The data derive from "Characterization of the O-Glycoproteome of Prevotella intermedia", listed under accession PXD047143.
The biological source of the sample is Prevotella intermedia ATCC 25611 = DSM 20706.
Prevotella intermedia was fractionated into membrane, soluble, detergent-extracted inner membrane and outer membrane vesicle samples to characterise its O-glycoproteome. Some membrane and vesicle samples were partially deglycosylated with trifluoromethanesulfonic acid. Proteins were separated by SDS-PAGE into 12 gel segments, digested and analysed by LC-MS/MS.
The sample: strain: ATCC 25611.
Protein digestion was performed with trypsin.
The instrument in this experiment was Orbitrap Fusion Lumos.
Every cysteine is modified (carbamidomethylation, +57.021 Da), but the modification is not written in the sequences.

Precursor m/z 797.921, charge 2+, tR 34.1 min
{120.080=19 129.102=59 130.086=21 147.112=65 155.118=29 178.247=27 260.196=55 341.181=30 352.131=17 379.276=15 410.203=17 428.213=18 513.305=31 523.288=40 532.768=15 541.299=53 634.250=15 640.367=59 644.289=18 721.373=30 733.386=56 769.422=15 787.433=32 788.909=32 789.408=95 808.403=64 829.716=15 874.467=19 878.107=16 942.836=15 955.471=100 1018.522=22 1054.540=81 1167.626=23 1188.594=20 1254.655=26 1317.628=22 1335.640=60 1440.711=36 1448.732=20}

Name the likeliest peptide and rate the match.
(+26)-KGESIVFSGSTSEIK 0.90

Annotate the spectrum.
147.112 y1
260.196 y2
721.373 y7
808.403 y8
955.471 y9
1054.540 y10
1167.626 y11
1254.655 y12
1440.711 y14
155.118 b1
341.181 b3
428.213 b4
541.299 b5
640.367 b6
787.433 b7
874.467 b8
1018.522 b10
1335.640 b13
1448.732 b14
129.102 y1-H2O
130.086 y1-NH3
410.203 b4-H2O
523.288 b5-H2O
769.422 b7-H2O
1188.594 b12-H2O
1317.628 b13-H2O
513.305 a5
788.909 parent-H2O²⁺
789.408 parent-NH3²⁺
120.080 Imm-F

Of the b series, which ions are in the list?
b1, b3, b4, b5, b6, b7, b8, b10, b13 and b14.

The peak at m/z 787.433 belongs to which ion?
What appears at m/z 787.433 is b7, namely the first 7 residues (KGESIVF), charge 1+.

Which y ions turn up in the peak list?
y1, y2, y7, y8, y9, y10, y11, y12 and y14.